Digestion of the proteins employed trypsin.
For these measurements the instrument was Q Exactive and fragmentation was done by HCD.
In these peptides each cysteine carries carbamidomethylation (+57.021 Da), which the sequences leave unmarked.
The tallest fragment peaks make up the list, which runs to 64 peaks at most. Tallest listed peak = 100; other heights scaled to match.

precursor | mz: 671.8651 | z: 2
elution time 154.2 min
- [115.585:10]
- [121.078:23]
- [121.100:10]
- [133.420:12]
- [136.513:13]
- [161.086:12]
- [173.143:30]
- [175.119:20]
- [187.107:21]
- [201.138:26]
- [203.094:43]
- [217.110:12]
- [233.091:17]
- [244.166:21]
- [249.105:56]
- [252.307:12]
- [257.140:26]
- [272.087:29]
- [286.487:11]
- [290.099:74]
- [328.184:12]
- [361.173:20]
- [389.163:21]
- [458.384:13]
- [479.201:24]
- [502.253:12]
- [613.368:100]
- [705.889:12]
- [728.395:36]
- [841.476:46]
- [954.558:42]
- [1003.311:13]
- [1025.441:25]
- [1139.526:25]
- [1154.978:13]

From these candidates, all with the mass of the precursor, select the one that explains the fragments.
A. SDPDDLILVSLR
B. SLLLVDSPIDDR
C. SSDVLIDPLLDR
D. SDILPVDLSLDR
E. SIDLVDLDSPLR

SSDVLIDPLLDR, option C. Series b and y, matched ions: 1 for A, 1 for B, 8 for C, 1 for D and 1 for E.

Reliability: confident
Fragment annotation:
y1: 175.119
b3-H2O: 272.087
b3: 290.099
int. DVL: 328.184
a4: 361.173
b4: 389.163
b5: 502.253
y5: 613.368
y6: 728.395
y7: 841.476
y8: 954.558